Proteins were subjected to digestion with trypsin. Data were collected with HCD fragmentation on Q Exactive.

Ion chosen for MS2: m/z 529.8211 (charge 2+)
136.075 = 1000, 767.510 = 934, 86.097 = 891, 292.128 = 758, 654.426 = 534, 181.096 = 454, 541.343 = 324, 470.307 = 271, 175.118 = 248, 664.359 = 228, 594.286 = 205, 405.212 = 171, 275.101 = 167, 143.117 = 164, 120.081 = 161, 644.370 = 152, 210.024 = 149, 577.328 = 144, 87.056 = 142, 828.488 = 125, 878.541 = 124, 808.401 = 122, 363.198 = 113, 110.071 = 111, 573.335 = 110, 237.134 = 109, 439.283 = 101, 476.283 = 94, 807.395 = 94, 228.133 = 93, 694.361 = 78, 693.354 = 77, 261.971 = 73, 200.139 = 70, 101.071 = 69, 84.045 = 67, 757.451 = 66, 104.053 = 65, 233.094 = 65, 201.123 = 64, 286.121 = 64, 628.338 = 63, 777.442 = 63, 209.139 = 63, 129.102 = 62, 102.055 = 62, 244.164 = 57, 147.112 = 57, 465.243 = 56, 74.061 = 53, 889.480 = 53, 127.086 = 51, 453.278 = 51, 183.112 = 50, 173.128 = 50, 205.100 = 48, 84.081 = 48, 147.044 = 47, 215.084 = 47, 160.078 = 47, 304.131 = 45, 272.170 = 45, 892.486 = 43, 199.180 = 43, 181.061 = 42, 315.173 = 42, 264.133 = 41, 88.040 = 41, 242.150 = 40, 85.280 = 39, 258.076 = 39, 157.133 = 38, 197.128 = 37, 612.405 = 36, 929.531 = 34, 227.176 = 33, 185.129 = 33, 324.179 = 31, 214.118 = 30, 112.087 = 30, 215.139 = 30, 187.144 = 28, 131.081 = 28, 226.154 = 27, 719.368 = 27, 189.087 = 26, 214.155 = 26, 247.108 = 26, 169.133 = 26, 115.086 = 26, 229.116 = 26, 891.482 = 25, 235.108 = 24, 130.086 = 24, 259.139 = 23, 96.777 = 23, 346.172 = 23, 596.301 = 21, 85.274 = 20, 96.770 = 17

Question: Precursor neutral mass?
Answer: The expression (m/z − 1.00728) × 2 evaluates to 1057.628 Da.

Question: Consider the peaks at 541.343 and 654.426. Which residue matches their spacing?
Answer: The observed gap, 113.083, agrees with the residue mass of leucine or isoleucine (L/I), 113.084.

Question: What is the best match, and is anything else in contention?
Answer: YQLLAPVVR
Confidence: almost certain

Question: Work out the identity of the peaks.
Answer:
ion	m/z
Q-NH3 immonium	84.045
L/I immonium	86.097
Q immonium	101.071
R-NH3 immonium	112.087
Y immonium	136.075
int(LA-CO)	157.133
int(PV-CO)	169.133
y1	175.118
int(LA)	185.129
int(PV)	197.128
int(LL-CO)	199.180
int(QL-CO)	214.155
int(LL)	227.176
int(QL)	242.150
a2	264.133
b2-NH3	275.101
b2	292.128
b3	405.212
y4-NH3	453.278
y4	470.307
y5	541.343
y6	654.426
y7	767.510
y8-NH3	878.541
Another precursor seems to contribute: HVLDEVNLSTLSTR (3+, m/z 528.62): b2 237.134, y3 363.198, b4 465.243, y4 476.283, y5 577.328, b5 594.286, y6 664.359, b6 693.354, y7 777.442, b7 807.395, y8 891.482